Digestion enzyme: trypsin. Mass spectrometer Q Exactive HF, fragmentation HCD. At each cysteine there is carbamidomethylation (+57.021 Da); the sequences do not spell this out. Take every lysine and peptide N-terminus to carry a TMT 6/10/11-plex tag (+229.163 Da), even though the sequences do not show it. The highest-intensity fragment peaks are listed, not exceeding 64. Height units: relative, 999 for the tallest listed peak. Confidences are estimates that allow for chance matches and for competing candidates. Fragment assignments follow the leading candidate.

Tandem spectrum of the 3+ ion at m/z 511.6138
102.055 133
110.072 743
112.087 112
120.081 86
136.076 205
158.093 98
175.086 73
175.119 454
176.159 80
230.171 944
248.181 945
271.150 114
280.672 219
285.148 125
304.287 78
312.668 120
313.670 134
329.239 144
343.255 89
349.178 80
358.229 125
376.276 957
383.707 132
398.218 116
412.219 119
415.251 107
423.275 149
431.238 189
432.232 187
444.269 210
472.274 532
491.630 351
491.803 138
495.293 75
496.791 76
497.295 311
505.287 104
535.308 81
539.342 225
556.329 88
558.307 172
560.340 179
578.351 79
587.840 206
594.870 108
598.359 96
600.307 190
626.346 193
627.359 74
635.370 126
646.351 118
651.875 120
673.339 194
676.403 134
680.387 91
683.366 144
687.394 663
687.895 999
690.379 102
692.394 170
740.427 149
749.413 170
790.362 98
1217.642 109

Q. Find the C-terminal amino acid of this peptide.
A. Lysine (K).

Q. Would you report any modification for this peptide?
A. Yes, oxidation on W12.

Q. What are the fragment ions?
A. 376.276 y1, 578.351 y2, 635.370 y3, 692.394 y4, 749.413 y5, 415.251 b3, 472.274 b4, 626.346 b6, 683.366 b7, 560.340 y2-H2O, 230.171 intact tag

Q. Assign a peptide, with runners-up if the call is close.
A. GGAGPGGTGGGW[Oxidation]K, probability 90%